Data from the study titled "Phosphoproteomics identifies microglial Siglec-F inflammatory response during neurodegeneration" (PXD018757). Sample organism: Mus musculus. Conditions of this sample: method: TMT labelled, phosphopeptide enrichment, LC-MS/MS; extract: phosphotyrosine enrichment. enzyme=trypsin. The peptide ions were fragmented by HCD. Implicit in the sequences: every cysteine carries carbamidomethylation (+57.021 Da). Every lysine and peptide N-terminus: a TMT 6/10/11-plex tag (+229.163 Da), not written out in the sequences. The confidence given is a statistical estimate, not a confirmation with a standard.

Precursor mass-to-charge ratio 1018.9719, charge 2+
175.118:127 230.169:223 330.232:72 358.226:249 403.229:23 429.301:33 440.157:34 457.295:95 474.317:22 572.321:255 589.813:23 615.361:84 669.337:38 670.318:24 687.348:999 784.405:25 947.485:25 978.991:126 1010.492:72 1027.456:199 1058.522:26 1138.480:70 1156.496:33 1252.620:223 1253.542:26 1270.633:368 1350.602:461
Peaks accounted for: 175.118 (y1 +R), 403.229 (y3 +VE), 1027.456 (y8), 1156.496 (y9 +E), 1253.542 (y10 +P), 1350.602 (y11 +P), 358.226 (b1 +Q), 457.295 (b2 +V), 572.321 (b3 +D), 687.348 (b4 +D), 784.405 (b5 +P), 1010.492 (b7 +PE), 1138.480 (y9-H2O), 669.337 (b4-H2O), 670.318 (b4-NH3), 330.232 (a1), 429.301 (a2), 440.157 (int PVY[Phospho]), 230.169 (whole tag)
First choice: QVDDPPEPVY[Phospho]ANVER
Probability correct: 99%
Also possible: none close
Modified residues: phosphorylation on Y10 | Molecular formula: C83[13C]4H135N21[15N]O32P | Calculated mass: 2035.9455 Da | Explained intensity: 77% | Observed mass: 2035.929 Da